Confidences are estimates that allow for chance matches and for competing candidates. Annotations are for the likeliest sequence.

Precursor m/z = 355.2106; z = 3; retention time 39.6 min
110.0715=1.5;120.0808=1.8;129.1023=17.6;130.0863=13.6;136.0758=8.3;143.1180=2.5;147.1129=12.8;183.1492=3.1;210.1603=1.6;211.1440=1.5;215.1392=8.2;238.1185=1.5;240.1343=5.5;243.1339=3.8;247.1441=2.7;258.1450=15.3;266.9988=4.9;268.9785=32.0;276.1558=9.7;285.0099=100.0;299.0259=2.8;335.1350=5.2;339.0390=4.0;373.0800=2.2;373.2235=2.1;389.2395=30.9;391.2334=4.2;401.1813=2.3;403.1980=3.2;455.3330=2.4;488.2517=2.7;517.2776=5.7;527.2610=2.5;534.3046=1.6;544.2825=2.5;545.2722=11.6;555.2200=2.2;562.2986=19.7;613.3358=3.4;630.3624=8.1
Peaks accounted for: y1 147.11; y2 276.16; y3 389.24; b3 391.23; b5 562.30; y1-H2O 129.10; y1-NH3 130.09; y2-H2O 258.15; b2-H2O 210.16; b2-NH3 211.14; b3-H2O 373.22; b4-NH3 488.25; b5-H2O 544.28; b5-NH3 545.27; a5 534.30; int YNG 335.14; imm Y 136.08
Peptide candidates:
* KVYNGILEK [0.99]
Mods: none | Mass error: +2.5 ppm | Share of listed intensity explained: 44% | Cleavages seen: 5 of 8 | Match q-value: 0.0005 | Protein's organism: Homo sapiens | Stretches of unproven order: K1-Y3, N4-G5

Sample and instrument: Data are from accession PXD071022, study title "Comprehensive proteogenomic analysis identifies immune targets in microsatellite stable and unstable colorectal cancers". Species sampled: Homo sapiens. Experimental condition: material: primary tumor tissue (colon); clinical group: gastrointestinal stromal tumor; extract: HLA class I peptides (W6/32 immunoprecipitation). Protease digestion: not performed. Instrument of acquisition: Orbitrap Ascend.